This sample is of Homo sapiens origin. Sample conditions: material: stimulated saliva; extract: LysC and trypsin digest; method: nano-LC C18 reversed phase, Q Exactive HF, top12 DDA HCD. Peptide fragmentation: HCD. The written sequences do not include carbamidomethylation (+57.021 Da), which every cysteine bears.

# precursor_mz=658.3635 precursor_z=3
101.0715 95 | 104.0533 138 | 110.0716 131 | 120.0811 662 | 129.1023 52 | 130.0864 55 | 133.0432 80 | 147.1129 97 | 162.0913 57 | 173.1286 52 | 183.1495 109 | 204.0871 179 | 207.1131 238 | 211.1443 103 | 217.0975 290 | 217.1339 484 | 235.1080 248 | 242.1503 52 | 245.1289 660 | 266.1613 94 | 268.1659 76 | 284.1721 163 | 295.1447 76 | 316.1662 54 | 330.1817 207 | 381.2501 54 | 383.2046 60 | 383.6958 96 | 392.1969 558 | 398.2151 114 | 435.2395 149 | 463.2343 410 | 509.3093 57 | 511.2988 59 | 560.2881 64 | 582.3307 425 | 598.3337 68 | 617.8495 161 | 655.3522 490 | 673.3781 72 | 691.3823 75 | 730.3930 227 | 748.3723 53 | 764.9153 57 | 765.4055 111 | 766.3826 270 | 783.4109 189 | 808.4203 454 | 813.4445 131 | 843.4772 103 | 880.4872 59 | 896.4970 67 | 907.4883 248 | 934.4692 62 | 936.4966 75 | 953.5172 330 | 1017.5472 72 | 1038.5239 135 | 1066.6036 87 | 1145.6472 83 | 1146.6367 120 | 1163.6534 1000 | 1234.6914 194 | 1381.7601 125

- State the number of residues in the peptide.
  Its length is 18 residues.

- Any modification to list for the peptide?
  No modifications to list.

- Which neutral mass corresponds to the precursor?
  1972.069 Da, i.e. (m/z − 1.00728) × 3.

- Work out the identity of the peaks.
  101.0715: imm. Q; 110.0716: imm. H; 120.0811: imm. F; 129.1023: y1-H2O; 130.0864: y1-NH3; 147.1129: y1; 183.1495: internal LP-CO; 207.1131: a2; 211.1443: internal LP; 217.0975: b2-H2O; 217.1339: internal PF-CO; 235.1080: b2; 242.1503: internal LQ; 245.1289: internal PF; 266.1613: y2-H2O; 268.1659: internal PLG; 284.1721: y2; 295.1447: internal FF; 316.1662: internal FAP; 330.1817: b3-H2O; 381.2501: internal PLGL; 383.2046: y7-H2O(2+); 383.6958: y7-NH3(2+); 392.1969: internal PFF; 398.2151: y3; 463.2343: internal PFFA; 509.3093: internal PLGLQ; 511.2988: y4; 560.2881: internal PFFAP; 582.3307: y11(2+); 598.3337: y5; 617.8495: y12(2+); 655.3522: y6; 691.3823: y13(2+); 764.9153: y14(2+); 765.4055: y7-H2O; 766.3826: y7-NH3; 783.4109: y7; 813.4445: y15(2+); 896.4970: y8; 936.4966: y9-NH3; 953.5172: y9; 1066.6036: y10; 1145.6472: y11-H2O; 1146.6367: y11-NH3; 1163.6534: y11; 1234.6914: y12; 1381.7601: y13

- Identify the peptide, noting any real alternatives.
  1) FSLPFFAPLGLQGSINHK [0.99]

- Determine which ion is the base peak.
  At m/z 1163.6534 the ion is y11, which denotes the last 11 residues (PLGLQGSINHK), charge 1+.

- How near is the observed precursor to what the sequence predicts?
  Against the calculated m/z of 658.3596, the error is +5.9 ppm.

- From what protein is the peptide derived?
  Gasdermin-A (GSDMA, Q96QA5), residues 175 to 192.

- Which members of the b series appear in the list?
  b2.